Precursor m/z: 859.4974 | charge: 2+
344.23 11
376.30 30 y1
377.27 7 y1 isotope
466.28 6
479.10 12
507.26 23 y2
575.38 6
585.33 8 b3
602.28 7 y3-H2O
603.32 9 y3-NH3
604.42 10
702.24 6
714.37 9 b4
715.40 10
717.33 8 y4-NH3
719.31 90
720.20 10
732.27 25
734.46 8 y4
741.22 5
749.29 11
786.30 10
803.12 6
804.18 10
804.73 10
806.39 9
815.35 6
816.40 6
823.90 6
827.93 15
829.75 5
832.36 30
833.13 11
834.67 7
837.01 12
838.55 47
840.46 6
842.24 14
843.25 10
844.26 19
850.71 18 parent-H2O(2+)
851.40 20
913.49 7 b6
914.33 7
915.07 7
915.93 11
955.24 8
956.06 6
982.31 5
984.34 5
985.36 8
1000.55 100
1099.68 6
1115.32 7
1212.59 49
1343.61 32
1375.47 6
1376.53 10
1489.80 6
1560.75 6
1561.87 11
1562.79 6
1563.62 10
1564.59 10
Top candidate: [TMT6plex]-LLEEAQANIMK[TMT6plex], high
Modified residues: a TMT 6/10/11-plex tag on the N-terminus and a TMT 6/10/11-plex tag on K11; Theoretical neutral mass: 1716.9850 Da; Precursor error: -2.8 ppm; Intensity explained: 15%; Bond coverage: 6 of 10; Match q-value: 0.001; Order taken from the database: L1-E3, A5-Q6, N8-I9

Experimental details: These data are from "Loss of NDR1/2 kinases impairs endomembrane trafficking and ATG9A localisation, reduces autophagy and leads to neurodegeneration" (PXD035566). Taxon: Mus musculus. Sample details: strain: C57BL/6J background; material: hippocampus; time: postnatal day 20; extract: total proteome (phospho-enrichment flow-through), high-pH reversed-phase fraction; tmt mix: 5 control and 5 Ndr1/2 double knockout hippocampi; fraction: high-pH fraction 4. Proteins were proteolysed with trypsin. Mass spectrometer: Orbitrap Eclipse. Fragmentation method: CID. Fragment tolerance: 0.5 m/z.